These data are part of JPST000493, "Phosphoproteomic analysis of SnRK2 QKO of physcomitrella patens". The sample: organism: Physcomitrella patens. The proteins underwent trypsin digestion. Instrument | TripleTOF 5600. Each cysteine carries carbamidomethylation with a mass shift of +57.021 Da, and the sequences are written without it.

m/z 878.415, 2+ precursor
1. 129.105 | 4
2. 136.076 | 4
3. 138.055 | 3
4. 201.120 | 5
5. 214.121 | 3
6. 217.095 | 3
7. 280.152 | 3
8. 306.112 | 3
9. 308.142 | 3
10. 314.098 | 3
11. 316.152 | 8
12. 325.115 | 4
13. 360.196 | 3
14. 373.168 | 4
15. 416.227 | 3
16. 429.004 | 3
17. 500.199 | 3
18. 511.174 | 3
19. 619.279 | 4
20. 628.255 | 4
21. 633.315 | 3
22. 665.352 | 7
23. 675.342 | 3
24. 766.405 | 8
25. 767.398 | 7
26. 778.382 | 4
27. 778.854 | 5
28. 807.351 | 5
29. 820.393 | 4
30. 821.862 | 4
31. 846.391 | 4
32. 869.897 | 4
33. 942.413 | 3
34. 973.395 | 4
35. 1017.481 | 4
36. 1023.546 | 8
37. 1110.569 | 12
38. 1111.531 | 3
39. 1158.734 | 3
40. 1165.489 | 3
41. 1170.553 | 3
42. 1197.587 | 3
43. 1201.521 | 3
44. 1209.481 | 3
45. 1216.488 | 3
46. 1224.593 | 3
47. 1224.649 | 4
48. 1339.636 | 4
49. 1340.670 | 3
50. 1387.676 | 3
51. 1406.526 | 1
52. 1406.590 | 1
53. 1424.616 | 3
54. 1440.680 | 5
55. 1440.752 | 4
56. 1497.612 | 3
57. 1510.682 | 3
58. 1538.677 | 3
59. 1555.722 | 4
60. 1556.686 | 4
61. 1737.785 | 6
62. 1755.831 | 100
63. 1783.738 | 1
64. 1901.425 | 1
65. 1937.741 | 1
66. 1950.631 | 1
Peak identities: 665.352 is y(5) | 766.405 is y(6) +T | 1023.546 is y(9) +GTV | 1110.569 is y(10) +S | 1224.593 is y(11) +N | 1339.636 is y(12) +D | 1440.680 is y(13) +T | 1555.722 is y(14) +D | 201.120 is b(2) +SI | 316.152 is b(3) +D | 1538.677 is y(14)-NH3 | 628.255 is b(6)-H2O | 973.395 is b(10)-NH3 | 869.897 is precursor-NH3++ | 1755.831 is precursor
Assignment: SIDTDNSGTVTFEELK
Conf.: secure
Chemical formula: C74H118N18O31
Calculated monoisotopic mass: 1754.8210 Da
Share of listed intensity explained: 53%
Backbone bonds with an ion: 8 of 15
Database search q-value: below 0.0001
Observed mass: 1754.815 Da
Residues whose order the peaks leave open: S1-I2, G8-V10, F12-K16